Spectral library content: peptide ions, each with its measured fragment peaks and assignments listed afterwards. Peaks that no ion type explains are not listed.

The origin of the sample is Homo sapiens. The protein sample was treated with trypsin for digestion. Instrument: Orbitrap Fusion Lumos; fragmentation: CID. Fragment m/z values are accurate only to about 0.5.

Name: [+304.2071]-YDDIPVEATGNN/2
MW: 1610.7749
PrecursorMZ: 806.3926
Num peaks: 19
388.1 13 y4-NH3
405.2 14 y4
459.2 9 y5-NH3
476.3 16 y5
588.2 11 y6-NH3
605.2 28 y6
698.3 100 b3
699.1 8 b3 isotope
783.4 27 a4
784.3 83 y8-NH3
785.5 15 y8-NH3 isotope
797.5 24 prec-H2O²⁺
811.4 40 b4
1007.5 47 b6
1136.6 39 b7
1144.6 11 y11
1207.6 48 b8
1208.6 16 b8 isotope
1308.7 20 b9
Confidence: 0.99